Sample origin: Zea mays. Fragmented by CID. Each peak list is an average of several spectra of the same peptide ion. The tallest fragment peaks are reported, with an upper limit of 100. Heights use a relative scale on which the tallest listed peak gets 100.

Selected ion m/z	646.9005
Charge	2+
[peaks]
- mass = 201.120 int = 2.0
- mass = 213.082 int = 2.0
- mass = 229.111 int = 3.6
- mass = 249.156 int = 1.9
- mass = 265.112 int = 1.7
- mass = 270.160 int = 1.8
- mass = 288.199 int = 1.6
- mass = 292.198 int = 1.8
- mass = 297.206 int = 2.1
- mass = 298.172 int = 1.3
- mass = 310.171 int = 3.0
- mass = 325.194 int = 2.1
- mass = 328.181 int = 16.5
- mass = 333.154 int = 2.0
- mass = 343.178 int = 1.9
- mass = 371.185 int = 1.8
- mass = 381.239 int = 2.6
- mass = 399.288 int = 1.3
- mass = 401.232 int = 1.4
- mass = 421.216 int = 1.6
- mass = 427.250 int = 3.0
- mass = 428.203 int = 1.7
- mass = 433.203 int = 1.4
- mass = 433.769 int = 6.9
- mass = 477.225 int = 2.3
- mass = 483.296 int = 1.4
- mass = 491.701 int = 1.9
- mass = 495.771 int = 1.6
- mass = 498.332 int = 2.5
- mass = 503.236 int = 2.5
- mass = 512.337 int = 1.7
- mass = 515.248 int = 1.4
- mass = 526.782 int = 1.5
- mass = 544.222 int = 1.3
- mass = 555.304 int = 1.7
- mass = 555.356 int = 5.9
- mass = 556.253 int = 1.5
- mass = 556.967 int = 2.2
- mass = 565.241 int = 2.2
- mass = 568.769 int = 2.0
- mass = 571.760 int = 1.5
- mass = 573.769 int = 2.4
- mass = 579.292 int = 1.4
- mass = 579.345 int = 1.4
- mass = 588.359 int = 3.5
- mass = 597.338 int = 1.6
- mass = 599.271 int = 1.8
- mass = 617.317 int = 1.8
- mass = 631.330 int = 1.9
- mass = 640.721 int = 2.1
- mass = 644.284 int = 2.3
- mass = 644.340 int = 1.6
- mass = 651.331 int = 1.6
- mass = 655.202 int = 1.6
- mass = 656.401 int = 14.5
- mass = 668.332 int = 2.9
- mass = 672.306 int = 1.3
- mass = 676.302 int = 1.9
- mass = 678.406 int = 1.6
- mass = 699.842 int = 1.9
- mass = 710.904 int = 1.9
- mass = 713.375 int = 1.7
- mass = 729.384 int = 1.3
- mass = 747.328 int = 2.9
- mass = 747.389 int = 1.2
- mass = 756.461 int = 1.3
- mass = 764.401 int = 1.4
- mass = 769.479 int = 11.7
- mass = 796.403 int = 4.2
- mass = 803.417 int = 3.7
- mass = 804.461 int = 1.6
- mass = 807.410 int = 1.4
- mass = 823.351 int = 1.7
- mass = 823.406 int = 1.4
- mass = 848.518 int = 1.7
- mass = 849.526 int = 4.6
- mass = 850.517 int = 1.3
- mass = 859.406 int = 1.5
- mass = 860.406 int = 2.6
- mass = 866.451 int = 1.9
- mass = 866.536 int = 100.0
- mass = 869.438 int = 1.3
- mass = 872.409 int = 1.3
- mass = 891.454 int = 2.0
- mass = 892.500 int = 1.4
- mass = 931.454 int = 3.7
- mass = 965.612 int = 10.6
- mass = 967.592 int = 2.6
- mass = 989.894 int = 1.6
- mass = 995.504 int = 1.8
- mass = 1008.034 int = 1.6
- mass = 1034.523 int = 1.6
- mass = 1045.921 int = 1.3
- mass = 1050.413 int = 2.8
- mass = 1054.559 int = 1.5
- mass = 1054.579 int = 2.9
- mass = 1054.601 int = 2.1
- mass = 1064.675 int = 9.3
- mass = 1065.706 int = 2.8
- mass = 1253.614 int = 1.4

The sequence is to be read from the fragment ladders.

The neutral mass of the precursor (m/z 646.9005, 2+) is 1291.786 Da.

y series, C-terminal residue first, counted from water plus a proton (19.018):
y2 288.199: +269.181 = possibly L/I + R
y4 498.332: +210.133 = possibly L/I + P
y5 555.356: +57.024 = G
y6 656.401: +101.045 = T
y7 769.479: +113.078 = L/I
y8 866.536: +97.057 = P
y9 965.612: +99.076 = V
y10 1064.675: +99.063 = V
The last y ion falls 228.12 short of MH+, which corresponds to possibly D + L/I, or E + V

b-ion ladder, read starting at the N-terminus, from a single proton (1.007):
b2 229.111: +228.104 = possibly D + L/I, or E + V, or M + P, or N + N
b3 328.181: +99.070 = V
b4 427.250: +99.069 = V
b ion 892.500: +465.250 = a stretch that the mass alone does not identify
Last b -> MH+ - H2O (whole peptide): 382.28 = a stretch that the mass alone does not identify

Given the precursor mass, the b ion at 892.500 and the y ion at 498.332 break bonds that are 97.03 apart: P
Given the precursor mass, the b ion at 892.500 and the y ion at 288.199 break bonds that are 113.10 apart: L/I

So far the sequence reads {228.104}VVPLTGPL{269.181}, with masses in place of the unread parts. Any L could be I.

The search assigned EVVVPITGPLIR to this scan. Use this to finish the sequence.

The gap of 228.104 is EV, calculated 228.111.
The gap of 269.181 is IR, calculated 269.185.
Calculated mass 1291.786 Da; observed 1291.786 Da.

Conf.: 99%
Interpreted peaks: y2 288.199; y4 498.332; y5 555.356; y6 656.401; y7 769.479; y8 866.536; y8(2+) 433.769; y9 965.612; y9(2+) 483.296; y10 1064.675; b2 229.111; b3 328.181; b4 427.250; b9 892.500; y8-H2O 848.518; b3-H2O 310.171; a2 201.120; GPLI internal 381.239; PITGPL internal 579.345